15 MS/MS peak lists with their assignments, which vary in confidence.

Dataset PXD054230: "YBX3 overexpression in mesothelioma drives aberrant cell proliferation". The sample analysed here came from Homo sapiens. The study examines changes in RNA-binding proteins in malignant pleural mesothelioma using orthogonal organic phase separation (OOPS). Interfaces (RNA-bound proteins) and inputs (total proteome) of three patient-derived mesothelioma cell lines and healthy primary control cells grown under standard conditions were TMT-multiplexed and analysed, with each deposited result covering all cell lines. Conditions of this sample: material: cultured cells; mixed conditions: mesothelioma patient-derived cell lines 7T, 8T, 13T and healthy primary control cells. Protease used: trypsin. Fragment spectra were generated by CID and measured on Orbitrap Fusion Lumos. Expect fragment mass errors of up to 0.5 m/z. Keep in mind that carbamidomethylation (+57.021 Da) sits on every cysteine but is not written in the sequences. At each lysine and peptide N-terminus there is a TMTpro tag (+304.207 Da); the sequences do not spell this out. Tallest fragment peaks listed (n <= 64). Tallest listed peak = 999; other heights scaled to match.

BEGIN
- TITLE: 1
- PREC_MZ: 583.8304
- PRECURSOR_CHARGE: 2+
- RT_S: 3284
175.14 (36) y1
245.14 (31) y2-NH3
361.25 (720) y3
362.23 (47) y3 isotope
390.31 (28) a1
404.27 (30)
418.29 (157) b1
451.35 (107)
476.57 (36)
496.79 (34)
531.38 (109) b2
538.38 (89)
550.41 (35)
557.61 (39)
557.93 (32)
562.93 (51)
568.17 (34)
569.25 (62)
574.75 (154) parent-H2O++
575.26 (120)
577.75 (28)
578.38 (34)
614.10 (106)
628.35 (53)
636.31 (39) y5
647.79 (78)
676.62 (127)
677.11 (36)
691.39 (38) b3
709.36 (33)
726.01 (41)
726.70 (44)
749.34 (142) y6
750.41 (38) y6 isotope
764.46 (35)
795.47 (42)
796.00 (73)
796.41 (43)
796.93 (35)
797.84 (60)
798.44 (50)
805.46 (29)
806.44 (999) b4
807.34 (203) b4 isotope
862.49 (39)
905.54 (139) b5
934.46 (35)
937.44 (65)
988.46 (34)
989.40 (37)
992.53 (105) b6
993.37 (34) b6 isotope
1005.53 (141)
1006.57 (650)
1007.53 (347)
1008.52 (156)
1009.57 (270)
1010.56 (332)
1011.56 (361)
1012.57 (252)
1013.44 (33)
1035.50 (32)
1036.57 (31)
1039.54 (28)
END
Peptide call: LICDVSR
Assignment confidence: secure, 99%
Molecular formula: C43[13C]7H88N12[15N]2O15S
Bonds covered: 6 of 6
Organism: Homo sapiens
Observed mass: 1165.646 Da

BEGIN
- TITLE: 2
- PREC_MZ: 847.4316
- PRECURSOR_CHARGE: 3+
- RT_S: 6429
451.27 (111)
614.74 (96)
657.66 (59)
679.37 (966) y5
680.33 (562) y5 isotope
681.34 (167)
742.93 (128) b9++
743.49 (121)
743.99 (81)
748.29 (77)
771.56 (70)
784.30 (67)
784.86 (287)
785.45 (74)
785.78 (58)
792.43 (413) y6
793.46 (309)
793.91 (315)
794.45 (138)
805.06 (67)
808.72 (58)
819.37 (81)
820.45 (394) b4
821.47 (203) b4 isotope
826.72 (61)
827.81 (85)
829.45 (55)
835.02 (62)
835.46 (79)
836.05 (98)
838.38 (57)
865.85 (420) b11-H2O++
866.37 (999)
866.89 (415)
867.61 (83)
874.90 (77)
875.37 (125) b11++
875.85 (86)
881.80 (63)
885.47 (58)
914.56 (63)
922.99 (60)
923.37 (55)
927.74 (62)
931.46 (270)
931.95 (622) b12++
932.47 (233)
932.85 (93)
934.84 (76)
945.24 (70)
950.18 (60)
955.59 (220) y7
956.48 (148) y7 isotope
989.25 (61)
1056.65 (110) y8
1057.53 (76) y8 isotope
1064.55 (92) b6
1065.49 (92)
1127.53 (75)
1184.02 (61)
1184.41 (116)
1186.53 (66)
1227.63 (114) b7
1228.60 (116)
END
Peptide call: IWSEPFYQETYLPYMIR
Assignment confidence: probable, 90%
Molecular formula: C116[13C]7H175N23[15N]2O31S
Bonds covered: 7 of 16
Organism: Homo sapiens
Observed mass: 2539.273 Da

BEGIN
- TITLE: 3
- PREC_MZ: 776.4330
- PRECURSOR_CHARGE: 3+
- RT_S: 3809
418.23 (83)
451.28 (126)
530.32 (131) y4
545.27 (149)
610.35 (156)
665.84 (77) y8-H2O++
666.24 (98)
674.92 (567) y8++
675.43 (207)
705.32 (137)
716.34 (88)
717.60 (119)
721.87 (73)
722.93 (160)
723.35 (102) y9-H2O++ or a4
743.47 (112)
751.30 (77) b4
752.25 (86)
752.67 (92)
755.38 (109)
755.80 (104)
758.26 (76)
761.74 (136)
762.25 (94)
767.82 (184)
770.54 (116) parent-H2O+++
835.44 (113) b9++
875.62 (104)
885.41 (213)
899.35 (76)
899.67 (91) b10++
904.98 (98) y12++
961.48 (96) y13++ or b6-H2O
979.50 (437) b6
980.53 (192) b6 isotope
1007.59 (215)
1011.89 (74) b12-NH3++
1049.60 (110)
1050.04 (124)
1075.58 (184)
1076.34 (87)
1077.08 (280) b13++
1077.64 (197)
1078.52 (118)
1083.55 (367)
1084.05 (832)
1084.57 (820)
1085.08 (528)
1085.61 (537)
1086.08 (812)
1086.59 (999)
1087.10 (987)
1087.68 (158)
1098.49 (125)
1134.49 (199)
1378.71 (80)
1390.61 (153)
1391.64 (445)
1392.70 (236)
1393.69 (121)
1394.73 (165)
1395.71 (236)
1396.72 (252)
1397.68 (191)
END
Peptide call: TITMLDEQKEQLNR
Assignment confidence: probable, 90%
Molecular formula: C87[13C]14H173N23[15N]4O32S
Bonds covered: 6 of 13
Organism: Homo sapiens
Observed mass: 2326.277 Da

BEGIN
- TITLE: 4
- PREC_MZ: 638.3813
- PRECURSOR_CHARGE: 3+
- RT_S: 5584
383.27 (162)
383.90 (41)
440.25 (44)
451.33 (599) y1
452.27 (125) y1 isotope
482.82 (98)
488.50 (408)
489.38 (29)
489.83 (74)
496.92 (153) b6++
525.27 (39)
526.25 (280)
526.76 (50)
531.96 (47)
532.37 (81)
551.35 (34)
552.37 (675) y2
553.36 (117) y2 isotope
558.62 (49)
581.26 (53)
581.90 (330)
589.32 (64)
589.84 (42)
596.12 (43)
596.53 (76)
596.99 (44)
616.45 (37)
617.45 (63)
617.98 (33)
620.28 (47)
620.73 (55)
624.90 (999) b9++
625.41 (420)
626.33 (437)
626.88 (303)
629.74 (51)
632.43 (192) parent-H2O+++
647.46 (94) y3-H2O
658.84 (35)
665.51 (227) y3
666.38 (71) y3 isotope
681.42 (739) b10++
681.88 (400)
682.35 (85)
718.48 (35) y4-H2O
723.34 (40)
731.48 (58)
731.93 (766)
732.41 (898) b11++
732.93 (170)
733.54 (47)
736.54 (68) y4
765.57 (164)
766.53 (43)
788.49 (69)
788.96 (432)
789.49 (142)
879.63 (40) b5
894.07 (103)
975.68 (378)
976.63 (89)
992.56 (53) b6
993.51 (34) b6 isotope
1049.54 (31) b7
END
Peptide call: AFENLLGQALTK
Assignment confidence: secure, 99%
Molecular formula: C75[13C]14H147N17[15N]4O24
Bonds covered: 7 of 11
Organism: Homo sapiens
Observed mass: 1912.122 Da

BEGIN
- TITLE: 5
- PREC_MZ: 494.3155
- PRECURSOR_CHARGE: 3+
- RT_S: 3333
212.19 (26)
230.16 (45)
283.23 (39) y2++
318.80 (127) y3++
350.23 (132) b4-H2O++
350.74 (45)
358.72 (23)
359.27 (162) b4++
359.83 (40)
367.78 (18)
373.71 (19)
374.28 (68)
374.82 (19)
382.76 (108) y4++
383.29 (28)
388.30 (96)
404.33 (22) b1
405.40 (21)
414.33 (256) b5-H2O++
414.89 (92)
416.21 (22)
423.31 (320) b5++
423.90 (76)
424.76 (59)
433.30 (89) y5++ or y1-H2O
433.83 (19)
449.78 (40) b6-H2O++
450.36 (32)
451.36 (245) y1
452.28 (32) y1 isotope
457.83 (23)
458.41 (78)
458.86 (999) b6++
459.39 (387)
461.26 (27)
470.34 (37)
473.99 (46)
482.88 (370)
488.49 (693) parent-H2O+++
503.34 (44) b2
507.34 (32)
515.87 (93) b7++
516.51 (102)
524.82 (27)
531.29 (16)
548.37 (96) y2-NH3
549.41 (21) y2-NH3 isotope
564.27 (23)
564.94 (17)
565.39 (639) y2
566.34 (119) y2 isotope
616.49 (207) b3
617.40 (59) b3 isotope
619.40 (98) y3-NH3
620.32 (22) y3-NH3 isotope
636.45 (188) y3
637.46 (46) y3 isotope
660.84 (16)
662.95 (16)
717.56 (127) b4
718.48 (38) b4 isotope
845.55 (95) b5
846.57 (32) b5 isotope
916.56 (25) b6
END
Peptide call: VVLTQANK
Assignment confidence: secure, 99%
Molecular formula: C54[13C]14H119N13[15N]4O18
Bonds covered: 7 of 7
Organism: Homo sapiens
Observed mass: 1479.925 Da

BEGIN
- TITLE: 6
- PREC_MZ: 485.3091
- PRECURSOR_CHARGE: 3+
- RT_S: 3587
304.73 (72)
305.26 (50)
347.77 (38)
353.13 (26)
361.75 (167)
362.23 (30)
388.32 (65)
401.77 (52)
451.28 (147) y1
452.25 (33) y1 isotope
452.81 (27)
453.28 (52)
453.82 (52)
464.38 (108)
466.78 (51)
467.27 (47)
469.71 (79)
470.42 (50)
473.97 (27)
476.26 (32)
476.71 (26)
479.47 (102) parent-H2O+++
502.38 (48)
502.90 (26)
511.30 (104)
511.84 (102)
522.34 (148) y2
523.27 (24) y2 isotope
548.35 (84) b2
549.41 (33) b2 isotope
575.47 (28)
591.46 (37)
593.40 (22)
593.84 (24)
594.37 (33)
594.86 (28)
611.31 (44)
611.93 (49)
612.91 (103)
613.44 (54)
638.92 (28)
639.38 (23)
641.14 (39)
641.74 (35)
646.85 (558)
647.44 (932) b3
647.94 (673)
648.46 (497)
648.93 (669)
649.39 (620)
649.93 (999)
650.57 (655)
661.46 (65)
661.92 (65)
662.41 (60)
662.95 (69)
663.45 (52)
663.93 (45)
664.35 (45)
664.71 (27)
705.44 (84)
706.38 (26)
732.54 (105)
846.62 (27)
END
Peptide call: RSVERAK
Assignment confidence: probable, 85%
Molecular formula: C50[13C]14H114N16[15N]4O17
Bonds covered: 4 of 6
Observed mass: 1452.905 Da

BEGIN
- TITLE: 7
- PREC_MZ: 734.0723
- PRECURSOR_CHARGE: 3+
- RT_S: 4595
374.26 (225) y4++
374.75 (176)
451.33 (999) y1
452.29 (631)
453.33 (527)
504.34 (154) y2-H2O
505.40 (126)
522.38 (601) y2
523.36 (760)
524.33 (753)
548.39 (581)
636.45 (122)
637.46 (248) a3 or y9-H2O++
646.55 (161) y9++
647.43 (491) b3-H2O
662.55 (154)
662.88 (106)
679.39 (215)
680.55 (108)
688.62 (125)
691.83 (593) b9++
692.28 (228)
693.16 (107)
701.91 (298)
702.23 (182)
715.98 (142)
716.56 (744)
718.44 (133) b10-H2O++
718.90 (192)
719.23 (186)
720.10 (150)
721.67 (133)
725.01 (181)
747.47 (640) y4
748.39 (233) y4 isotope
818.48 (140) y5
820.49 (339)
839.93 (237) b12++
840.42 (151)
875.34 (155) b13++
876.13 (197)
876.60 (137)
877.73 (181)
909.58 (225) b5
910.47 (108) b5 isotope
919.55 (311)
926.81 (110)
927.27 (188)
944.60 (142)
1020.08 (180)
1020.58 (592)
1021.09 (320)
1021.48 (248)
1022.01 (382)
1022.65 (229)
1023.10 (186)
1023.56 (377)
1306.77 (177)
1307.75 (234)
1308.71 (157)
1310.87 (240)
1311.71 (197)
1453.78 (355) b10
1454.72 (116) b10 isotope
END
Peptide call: MTQPFPTQFAPQAK
Assignment confidence: probable, 90%
Molecular formula: C89[13C]14H160N20[15N]4O26S
Bonds covered: 5 of 13
Organism: Homo sapiens
Observed mass: 2199.195 Da

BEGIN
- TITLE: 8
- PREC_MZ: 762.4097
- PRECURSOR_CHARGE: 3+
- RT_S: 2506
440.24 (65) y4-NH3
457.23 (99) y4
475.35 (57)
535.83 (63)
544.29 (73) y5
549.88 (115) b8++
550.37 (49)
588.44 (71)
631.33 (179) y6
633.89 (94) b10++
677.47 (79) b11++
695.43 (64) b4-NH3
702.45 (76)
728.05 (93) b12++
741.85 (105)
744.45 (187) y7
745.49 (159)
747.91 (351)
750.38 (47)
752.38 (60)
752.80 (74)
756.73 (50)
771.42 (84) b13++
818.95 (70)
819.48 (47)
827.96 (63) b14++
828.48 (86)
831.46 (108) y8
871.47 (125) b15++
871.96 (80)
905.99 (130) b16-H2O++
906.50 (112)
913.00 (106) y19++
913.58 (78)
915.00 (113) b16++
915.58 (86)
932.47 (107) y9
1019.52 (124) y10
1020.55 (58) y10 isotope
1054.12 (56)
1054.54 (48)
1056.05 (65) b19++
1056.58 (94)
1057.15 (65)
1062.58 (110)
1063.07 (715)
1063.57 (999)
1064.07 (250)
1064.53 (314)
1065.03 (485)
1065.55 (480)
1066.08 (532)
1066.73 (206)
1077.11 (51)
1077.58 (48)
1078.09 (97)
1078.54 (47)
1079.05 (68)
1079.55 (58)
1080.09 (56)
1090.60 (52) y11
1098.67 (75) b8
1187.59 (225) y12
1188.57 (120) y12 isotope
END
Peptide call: RPPGPTTSPASTSLSSPGQR
Assignment confidence: secure, 99%
Molecular formula: C90[13C]7H162N28[15N]2O33
Bonds covered: 11 of 19
Organism: Homo sapiens
Observed mass: 2284.207 Da

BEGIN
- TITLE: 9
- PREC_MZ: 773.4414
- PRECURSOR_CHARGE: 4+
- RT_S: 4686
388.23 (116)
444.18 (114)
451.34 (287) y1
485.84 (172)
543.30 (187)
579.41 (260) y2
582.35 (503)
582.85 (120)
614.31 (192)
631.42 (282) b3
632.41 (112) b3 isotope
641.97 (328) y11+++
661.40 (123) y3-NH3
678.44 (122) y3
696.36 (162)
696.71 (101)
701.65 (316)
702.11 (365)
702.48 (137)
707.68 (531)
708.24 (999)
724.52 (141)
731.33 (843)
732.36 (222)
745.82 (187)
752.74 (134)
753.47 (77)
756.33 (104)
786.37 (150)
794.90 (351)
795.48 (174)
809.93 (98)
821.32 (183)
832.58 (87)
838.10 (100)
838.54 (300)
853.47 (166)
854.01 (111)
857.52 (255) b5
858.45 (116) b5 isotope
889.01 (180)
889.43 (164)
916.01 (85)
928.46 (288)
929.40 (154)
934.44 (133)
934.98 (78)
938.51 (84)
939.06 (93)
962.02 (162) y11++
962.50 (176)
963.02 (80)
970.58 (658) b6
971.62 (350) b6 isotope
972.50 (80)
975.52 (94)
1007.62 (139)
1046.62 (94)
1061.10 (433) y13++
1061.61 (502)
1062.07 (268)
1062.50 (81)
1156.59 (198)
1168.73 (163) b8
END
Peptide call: INVPELPTPDEDNKLEVQK
Assignment confidence: probable, 90%
Molecular formula: C119[13C]21H231N27[15N]6O43
Bonds covered: 7 of 18
Organism: Homo sapiens
Observed mass: 3089.736 Da

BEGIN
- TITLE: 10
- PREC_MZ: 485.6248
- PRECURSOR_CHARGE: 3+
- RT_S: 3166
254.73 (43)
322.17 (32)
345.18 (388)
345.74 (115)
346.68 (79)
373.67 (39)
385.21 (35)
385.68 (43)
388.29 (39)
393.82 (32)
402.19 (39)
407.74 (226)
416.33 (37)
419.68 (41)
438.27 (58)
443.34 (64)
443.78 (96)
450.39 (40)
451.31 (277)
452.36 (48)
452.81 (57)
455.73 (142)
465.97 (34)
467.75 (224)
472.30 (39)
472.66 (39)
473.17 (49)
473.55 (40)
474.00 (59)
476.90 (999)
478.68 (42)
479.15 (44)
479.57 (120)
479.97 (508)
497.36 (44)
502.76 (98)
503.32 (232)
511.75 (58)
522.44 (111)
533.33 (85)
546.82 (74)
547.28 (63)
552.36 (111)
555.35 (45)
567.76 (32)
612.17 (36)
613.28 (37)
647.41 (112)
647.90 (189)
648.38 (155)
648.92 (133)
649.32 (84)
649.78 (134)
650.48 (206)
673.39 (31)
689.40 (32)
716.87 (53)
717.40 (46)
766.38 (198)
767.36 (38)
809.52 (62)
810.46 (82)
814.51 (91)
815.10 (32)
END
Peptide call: unidentified
Observed mass: 1453.853 Da

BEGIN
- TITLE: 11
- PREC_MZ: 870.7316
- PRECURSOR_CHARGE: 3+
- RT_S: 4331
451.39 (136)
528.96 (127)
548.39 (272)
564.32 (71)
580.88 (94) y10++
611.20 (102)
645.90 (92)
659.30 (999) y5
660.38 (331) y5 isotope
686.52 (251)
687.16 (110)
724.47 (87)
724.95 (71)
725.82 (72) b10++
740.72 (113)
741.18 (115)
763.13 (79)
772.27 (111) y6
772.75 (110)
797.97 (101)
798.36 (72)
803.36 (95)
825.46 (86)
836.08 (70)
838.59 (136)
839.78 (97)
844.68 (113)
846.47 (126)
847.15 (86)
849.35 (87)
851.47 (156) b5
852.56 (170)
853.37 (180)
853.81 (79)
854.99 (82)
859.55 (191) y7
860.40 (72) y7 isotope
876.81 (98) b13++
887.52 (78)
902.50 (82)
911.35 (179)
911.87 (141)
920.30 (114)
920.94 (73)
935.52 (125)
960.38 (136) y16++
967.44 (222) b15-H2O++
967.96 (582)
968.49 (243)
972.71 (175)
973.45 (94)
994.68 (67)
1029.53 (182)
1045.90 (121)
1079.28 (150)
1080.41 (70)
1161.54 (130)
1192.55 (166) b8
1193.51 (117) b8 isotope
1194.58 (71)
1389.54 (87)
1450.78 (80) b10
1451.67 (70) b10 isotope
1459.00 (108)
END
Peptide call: AVESCPDEEEGPFSLPEEER
Assignment confidence: probable, 90%
Molecular formula: C104[13C]7H169N25[15N]2O43S
Bonds covered: 7 of 19
Organism: Homo sapiens
Observed mass: 2609.173 Da

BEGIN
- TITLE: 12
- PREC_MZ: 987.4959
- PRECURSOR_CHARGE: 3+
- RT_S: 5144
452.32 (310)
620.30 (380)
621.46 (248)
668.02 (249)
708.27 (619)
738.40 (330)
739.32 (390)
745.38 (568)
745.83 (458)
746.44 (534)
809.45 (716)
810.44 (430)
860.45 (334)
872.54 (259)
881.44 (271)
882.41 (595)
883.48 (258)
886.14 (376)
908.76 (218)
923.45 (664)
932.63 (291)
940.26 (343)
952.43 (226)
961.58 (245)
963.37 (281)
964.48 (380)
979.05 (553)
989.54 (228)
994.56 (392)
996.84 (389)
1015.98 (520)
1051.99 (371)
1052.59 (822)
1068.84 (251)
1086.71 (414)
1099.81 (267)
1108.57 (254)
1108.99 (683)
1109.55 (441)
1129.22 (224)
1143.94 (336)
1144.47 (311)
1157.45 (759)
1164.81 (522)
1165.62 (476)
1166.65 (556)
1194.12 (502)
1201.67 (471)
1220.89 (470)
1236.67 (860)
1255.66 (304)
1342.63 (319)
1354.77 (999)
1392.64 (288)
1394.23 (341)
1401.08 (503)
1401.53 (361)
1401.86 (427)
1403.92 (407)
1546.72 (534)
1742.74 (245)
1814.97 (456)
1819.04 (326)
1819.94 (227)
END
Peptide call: unassigned
Observed mass: 2959.466 Da

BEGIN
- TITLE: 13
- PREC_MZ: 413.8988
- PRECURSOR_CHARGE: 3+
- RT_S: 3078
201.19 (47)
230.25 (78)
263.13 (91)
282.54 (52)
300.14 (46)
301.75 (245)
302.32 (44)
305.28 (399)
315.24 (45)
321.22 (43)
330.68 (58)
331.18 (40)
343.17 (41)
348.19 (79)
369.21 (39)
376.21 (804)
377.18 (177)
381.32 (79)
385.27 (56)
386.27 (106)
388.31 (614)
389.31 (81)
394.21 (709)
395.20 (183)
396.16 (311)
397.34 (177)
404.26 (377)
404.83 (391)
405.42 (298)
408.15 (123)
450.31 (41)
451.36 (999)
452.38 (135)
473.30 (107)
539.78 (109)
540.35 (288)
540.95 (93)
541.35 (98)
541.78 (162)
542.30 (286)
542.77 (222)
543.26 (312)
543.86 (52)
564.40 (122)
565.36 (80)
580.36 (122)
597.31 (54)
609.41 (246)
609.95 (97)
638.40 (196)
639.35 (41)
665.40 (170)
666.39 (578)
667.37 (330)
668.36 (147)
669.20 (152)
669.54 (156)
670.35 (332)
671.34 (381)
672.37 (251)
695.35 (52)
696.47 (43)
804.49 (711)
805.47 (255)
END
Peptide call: no confident match
Observed mass: 1238.675 Da

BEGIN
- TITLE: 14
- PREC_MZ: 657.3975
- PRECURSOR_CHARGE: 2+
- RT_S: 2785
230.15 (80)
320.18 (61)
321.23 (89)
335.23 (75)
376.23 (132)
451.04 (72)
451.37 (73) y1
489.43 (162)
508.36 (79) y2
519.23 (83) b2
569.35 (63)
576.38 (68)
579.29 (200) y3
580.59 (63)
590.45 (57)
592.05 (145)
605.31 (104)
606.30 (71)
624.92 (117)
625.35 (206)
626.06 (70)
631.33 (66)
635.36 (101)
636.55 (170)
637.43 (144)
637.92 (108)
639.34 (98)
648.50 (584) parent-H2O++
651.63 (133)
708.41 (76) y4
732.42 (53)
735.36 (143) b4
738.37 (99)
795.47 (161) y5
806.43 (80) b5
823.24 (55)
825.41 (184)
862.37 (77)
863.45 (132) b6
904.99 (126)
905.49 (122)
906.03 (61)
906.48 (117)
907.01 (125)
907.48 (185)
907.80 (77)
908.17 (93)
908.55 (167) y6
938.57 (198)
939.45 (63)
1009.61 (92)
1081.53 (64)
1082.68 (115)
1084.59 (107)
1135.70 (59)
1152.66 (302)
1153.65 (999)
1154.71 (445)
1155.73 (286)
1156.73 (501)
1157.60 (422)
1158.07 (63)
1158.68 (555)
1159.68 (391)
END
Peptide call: TLSEAGK
Assignment confidence: probable, 90%
Molecular formula: C45[13C]14H102N10[15N]4O18
Bonds covered: 6 of 6
Organism: Homo sapiens
Observed mass: 1312.780 Da

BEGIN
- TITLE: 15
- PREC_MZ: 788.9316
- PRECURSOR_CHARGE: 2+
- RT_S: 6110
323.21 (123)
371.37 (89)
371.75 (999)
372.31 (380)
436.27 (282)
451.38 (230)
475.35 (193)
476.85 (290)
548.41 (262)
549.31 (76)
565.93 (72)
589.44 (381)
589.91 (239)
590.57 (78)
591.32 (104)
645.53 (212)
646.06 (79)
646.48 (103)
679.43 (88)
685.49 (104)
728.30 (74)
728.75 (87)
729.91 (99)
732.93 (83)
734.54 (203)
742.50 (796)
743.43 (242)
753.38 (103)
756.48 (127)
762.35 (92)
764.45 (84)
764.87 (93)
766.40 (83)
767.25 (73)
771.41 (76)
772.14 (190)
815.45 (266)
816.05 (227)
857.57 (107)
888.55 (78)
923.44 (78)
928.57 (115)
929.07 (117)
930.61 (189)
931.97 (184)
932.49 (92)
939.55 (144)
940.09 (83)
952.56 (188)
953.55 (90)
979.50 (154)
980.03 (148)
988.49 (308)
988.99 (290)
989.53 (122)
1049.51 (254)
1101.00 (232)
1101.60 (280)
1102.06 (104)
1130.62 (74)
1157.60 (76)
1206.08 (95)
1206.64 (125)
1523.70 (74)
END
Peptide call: not identified
Observed mass: 1575.849 Da